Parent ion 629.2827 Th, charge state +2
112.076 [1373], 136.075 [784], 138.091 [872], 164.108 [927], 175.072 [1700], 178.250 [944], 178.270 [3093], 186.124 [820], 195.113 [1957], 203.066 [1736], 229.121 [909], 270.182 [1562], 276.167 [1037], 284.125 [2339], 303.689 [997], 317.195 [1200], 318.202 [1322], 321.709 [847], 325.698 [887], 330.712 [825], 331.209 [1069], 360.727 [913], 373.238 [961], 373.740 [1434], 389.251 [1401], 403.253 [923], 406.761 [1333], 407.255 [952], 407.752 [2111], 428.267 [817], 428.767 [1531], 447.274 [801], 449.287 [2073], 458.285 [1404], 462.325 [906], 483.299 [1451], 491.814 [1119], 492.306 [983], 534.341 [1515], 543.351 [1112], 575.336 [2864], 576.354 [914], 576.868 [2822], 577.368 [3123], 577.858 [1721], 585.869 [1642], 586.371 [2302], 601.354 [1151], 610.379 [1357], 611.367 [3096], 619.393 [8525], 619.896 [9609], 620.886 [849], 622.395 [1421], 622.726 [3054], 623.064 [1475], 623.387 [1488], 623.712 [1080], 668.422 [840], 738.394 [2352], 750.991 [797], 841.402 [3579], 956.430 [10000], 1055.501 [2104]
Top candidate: DSVDCYWITR
Chance of being right: 0.99
Could also be: none found
Mods: none
Intensity explained: 25%
Backbone bonds with an ion: 7 of 9
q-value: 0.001
Organism: Homo sapiens
Order not shown by the fragments: D1-S2, T9-R10
Peak identities:
| m/z | ion |
|---|---|
| 136.075 | immonium Y |
| 175.072 | a2+ |
| 203.066 | b2+ |
| 276.167 | y2+ |
| 284.125 | b3-H2O+ |
| 389.251 | y3+ |
| 575.336 | y4+ |
| 738.394 | y5+ |
| 841.402 | y6+ |
| 956.430 | y7+ |
| 1055.501 | y8+ |

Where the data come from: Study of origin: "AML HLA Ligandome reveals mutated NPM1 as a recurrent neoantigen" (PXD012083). The origin of the sample is Homo sapiens. Experimental condition: clinical group: acute myeloid leukemia; extract: HLA-bound peptides (immunoprecipitation). Enzyme: none (no digestion step). Dissociation method: HCD.